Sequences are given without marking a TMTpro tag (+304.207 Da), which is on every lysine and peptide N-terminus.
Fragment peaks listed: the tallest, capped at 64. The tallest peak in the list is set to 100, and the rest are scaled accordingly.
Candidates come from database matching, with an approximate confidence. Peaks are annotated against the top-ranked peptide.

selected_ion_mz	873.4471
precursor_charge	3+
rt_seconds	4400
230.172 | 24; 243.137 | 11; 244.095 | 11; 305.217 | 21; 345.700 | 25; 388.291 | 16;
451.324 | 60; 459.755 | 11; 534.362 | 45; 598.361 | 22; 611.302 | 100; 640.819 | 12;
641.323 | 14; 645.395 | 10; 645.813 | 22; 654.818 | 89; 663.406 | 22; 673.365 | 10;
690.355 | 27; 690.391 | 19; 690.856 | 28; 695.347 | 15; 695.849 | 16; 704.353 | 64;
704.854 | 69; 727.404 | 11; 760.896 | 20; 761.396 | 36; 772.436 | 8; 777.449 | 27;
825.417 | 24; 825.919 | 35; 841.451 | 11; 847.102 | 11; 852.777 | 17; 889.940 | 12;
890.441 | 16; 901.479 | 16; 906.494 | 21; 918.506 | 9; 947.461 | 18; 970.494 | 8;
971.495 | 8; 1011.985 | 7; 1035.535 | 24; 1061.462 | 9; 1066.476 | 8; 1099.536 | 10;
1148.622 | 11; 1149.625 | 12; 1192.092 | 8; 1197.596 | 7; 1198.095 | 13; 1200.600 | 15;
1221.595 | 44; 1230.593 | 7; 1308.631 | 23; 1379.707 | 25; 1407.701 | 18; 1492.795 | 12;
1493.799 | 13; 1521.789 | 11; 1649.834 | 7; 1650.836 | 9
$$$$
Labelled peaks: 305.217: tag ion; 345.700: b3^2; 451.324: y1; 459.755: b5^2; 534.362: y2-CH4SO; 598.361: y2; 645.813: b9-NH3^2; 663.406: y3-CH4SO; 673.365: b3-NH3; 690.391: b3; 690.856: y9-H2O^2; 695.347: b10-NH3^2; 695.849: b10-NH3^2+i; 727.404: y3; 772.436: b4-NH3; 777.449: y4-CH4SO; 841.451: y4; 901.479: b5-NH3; 906.494: y5-CH4SO; 918.506: b5; 970.494: y5; 971.495: y5+i; 1035.535: y6-CH4SO; 1099.536: y6; 1148.622: y7-CH4SO; 1149.625: y7-CH4SO+i
Suggested sequence: NRDVEMGNSVIEENEM[Oxidation]K - firm, 99%
Monoisotopic mass: 2617.2973 Da
Error: +8.5 ppm
Bonds covered: 8 of 16
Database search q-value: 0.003
Protein: Excitatory amino acid transporter 1 (Slc1a3, P56564)
Neutral mass: 2617.319 Da
Residues the ladder does not order: N1-D3, V4-E5, M6-I11

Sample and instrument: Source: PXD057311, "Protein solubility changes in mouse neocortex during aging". The biological material was derived from Mus musculus. Recorded for this sample: run type: fraction series; material: neocortex; fraction: basic pH fraction 30. Protease used: trypsin. Acquired on Orbitrap Exploris 480 with HCD.